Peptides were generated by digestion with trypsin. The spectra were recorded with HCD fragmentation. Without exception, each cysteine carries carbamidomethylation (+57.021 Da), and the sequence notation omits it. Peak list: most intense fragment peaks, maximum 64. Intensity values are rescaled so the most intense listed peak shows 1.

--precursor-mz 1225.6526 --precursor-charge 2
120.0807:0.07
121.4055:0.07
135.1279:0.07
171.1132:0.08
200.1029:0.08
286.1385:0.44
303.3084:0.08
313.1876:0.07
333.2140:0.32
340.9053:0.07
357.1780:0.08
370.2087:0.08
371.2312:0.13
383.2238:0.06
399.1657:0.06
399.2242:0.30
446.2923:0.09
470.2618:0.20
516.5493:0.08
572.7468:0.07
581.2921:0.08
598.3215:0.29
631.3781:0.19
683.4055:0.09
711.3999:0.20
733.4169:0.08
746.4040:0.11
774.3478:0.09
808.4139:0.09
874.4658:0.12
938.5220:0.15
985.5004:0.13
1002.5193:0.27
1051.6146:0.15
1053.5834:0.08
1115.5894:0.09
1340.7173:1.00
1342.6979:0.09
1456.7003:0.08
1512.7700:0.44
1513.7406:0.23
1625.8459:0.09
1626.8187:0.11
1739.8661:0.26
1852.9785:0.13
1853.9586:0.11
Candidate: DLGIAQINLGDPQIQQDGQISVK - 0.99
Formula: C105H176N30O37
Calculated monoisotopic mass: 2449.2813 Da
Precursor mass error: +3.8 ppm
Bonds covered: 15 of 22
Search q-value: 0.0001
Precursor neutral mass: 2449.291 Da
Order not fixed by the main ion series: D1-G3, G10-D11, P12-Q13, G18-Q19, S21-K23
Explained peaks: {"171.1132": "internal LG", "200.1029": "internal AQ", "286.1385": "b3", "313.1876": "internal IAQ", "333.2140": "y3", "370.2087": "internal QIQ", "371.2312": "a4", "399.2242": "b4", "446.2923": "y4", "470.2618": "b5", "581.2921": "b6-NH3", "598.3215": "b6", "631.3781": "y6", "683.4055": "a7", "711.3999": "b7", "746.4040": "y7", "808.4139": "b8-NH3", "874.4658": "y8", "938.5220": "b9", "985.5004": "y9-NH3", "1002.5193": "y9", "1115.5894": "y10", "1340.7173": "y12", "1512.7700": "y14", "1625.8459": "y15", "1739.8661": "y16", "1852.9785": "y17"}